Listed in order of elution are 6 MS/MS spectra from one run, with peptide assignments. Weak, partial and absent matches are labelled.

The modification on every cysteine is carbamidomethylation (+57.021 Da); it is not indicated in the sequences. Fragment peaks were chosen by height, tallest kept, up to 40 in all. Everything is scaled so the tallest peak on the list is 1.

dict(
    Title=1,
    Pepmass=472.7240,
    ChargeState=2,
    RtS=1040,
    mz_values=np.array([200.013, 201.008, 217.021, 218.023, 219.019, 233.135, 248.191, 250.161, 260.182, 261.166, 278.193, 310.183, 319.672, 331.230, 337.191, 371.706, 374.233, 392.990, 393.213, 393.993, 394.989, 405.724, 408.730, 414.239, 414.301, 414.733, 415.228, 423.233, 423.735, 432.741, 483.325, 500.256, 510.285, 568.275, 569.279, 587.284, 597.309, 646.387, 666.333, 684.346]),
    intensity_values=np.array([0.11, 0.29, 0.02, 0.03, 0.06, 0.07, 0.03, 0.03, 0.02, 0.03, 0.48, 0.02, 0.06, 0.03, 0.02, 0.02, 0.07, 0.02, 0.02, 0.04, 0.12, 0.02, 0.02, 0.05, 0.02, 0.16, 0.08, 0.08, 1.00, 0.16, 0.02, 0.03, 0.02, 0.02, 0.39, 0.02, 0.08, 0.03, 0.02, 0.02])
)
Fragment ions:
mz,ion
278.19,y2 +PR[Label:13C(6)]
250.16,b2 +SR[Label:13C(6)]
337.19,b3 +S
500.26,b4 +Y
260.18,y2-H2O
261.17,y2-NH3
510.29,y4-H3PO4
597.31,y5-H3PO4
233.14,b2-NH3
569.28,b5-H3PO4
666.33,b6-H3PO4
423.74,precursor-H3PO4^2+
What it could be:
- SR[Label:13C(6)]SYS[Phospho]PR[Label:13C(6)]: 0.99
Chemical formula: C23[13C]12H58N13O15P | Theoretical neutral mass: 943.4316 Da | Residues the ladder does not order: S1-R2, P6-R7

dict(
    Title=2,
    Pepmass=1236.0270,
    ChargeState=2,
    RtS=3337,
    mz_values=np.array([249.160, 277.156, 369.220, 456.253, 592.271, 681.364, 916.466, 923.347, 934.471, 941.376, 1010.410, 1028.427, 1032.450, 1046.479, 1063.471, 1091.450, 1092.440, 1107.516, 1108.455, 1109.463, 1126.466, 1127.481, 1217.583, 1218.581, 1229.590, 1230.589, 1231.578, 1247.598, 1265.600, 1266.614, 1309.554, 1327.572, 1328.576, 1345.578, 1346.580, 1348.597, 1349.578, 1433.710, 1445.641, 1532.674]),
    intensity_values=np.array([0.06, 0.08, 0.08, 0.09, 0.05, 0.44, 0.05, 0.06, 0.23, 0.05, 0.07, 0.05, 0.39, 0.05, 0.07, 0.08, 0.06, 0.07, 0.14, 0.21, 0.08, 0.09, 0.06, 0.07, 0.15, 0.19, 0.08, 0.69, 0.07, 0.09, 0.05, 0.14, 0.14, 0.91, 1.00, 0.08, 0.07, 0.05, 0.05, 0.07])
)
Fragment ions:
mz,ion
369.22,y3 +STR[Label:13C(6)]
456.25,y4 +S
681.36,y6 +PQ
1032.45,y9 +PSS[Phospho]
1345.58,y12 +PSE
277.16,b2 +YL
934.47,y9-H3PO4
1247.60,y12-H3PO4
1327.57,y12-H2O
1433.71,y14-H3PO4
923.35,b8-NH3
249.16,a2
1328.58,y12-H2O iso1
1346.58,y12 iso1
What it could be:
- YLAEDSNM[Oxidation]SVPSEPSS[Phospho]PQSSTR[Label:13C(6)]: 0.80
- YLAEDSNM[Oxidation]SVPSEPS[Phospho]SPQSSTR[Label:13C(6)]: 0.10

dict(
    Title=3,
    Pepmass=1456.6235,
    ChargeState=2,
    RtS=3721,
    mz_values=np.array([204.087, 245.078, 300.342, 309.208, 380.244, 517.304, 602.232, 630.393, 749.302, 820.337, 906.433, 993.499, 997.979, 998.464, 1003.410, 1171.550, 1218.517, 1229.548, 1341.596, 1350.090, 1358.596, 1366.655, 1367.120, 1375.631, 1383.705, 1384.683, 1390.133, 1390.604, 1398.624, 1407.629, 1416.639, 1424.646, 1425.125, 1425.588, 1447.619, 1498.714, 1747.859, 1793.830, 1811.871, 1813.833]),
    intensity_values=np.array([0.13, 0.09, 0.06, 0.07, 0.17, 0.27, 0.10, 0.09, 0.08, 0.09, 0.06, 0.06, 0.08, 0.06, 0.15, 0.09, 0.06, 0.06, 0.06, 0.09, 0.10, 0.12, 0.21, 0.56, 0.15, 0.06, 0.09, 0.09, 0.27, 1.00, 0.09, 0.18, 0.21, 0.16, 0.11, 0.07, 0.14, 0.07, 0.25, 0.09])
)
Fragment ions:
mz,ion
309.21,y3 +TGK[Label:2H(4)]
380.24,y4 +A
517.30,y5 +H
630.39,y6 +I
993.50,y9 +SM[Oxidation]E
1383.71,y12 +K[Label:2H(4)]EE
1811.87,y16
906.43,y16^2+
245.08,b2 +DE
602.23,b5 +IDE
749.30,b6 +F
820.34,b7 +A
1747.86,y16-CH4SO
1171.55,y21-H3PO4^2+
1390.60,y24-NH3^2+
1003.41,b9-H3PO4
1407.63,precursor-H3PO4^2+
1447.62,precursor-H2O^2+
What it could be:
- DEIDEFANS[Phospho]PSEDK[Label:2H(4)]EESM[Oxidation]EIHATGK[Label:2H(4)]: 0.99
Chemical formula: C116H171[2H]8N30O53PS | Theoretical neutral mass: 2911.2194 Da | Residues the ladder does not order: D1-E2, I3-E5, N8-S9, P10-D13, K14-E16, S17-E19, T23-K25

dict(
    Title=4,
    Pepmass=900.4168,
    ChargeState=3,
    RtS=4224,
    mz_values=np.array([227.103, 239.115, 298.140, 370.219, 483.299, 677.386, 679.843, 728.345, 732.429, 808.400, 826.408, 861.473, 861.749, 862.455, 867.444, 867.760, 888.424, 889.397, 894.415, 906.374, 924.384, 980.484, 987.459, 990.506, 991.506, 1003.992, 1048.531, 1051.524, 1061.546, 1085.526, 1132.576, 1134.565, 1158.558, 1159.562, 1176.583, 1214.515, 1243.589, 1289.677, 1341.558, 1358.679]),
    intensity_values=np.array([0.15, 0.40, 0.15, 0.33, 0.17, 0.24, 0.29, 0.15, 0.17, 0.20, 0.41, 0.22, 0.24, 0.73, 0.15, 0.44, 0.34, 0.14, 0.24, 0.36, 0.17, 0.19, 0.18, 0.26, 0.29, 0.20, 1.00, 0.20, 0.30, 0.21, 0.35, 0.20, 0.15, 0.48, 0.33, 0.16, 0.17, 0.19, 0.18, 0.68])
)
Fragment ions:
mz,ion
732.43,y7
861.47,y8 +E
990.51,y9 +E
1061.55,y10 +A
1132.58,y11 +A
1358.68,y13 +PE
679.84,y13^2+
239.12,b2 +TH
1341.56,b11
1243.59,b11-H3PO4
867.76,precursor-H3PO4^3+
894.42,precursor-H2O^3+
298.14,int(PEA)
991.51,y9 iso1
What it could be:
- THTDS[Phospho]SEK[Label:2H(4)]ELEPEAAEEALENGPK[Label:2H(4)]: 0.30
- THTDSS[Phospho]EK[Label:2H(4)]ELEPEAAEEALENGPK[Label:2H(4)]: 0.30
- THT[Phospho]DSSEK[Label:2H(4)]ELEPEAAEEALENGPK[Label:2H(4)]: 0.25

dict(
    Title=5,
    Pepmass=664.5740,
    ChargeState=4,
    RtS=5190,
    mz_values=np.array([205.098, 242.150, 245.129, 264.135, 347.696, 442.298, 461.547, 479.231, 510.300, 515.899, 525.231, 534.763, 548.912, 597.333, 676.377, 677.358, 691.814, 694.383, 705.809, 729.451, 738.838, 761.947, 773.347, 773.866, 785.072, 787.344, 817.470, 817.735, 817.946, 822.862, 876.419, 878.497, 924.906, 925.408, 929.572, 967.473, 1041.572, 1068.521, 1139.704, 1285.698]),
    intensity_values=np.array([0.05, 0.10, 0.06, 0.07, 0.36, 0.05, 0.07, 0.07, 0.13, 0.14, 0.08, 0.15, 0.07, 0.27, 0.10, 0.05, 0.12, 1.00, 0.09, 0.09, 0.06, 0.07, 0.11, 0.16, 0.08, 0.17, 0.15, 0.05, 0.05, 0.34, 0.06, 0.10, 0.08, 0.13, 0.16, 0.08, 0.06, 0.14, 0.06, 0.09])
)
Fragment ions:
mz,ion
510.30,y4
597.33,y5 +S
694.38,y6 +P
347.70,y6^2+
878.50,y8 +AL
1041.57,y9 +Y
1285.70,y11 +PF
817.74,y21^3+
205.10,b2 +GF
924.91,b16^2+
676.38,y6-H2O
677.36,y6-NH3
245.13,int(FP)
479.23,int(PFYA)
925.41,b16^2+ iso1
What it could be:
- GFPASTEAER[Label:13C(6)]HT[Phospho]PFYALPSSLER[Label:13C(6)]: 0.45
- GFPAS[Phospho]TEAER[Label:13C(6)]HTPFYALPSSLER[Label:13C(6)]: 0.30
- GFPAST[Phospho]EAER[Label:13C(6)]HTPFYALPSSLER[Label:13C(6)]: 0.15

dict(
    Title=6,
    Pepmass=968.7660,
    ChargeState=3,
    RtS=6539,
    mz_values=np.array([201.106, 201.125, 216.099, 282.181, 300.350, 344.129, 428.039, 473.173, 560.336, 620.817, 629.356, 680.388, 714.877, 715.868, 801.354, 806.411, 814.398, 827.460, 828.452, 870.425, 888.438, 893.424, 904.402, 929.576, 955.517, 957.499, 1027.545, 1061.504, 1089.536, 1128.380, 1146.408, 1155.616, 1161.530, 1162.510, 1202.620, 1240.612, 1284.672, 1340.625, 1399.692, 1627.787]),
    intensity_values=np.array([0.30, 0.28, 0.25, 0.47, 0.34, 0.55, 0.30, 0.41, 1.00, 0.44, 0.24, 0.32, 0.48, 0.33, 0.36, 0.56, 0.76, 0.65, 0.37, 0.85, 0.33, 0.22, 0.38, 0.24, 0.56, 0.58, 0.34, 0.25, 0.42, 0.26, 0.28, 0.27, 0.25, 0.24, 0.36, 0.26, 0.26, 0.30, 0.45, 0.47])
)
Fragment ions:
mz,ion
680.39,y6
827.46,y7 +F
955.52,y8 +Q
1155.62,y10 +SL
1284.67,y11 +E
1399.69,y12 +D
1627.79,y14 +PM
814.40,y14^2+
1146.41,b10-H2O
344.13,int(PMD)
473.17,int(PMDE)
What it could be:
- T[Phospho]FTTNDSDTTIPMDESLQFNSSLQK[Label:2H(4)]: 0.30
- TFTTNDS[Phospho]DTTIPMDESLQFNSSLQK[Label:2H(4)]: 0.20
- TFTT[Phospho]NDSDTTIPMDESLQFNSSLQK[Label:2H(4)]: 0.15
- TFT[Phospho]TNDSDTTIPMDESLQFNSSLQK[Label:2H(4)]: 0.10

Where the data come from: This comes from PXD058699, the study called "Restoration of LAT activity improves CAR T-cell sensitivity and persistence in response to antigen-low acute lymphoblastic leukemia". The sample was sourced from Homo sapiens. The study asks why CD22BBz CAR T-cells respond poorly to antigen-low leukemia, using SILAC phosphoproteomics. CD22BBz CAR Jurkat cells were co-incubated for 15 minutes with NALM6 cells expressing wild-type or low CD22. Heavy and light CAR-Jurkat cells were mixed per replicate, with label-flip in two of four replicates. Protein cleavage by trypsin. MS instrument: Q Exactive HF-X | fragmentation: HCD.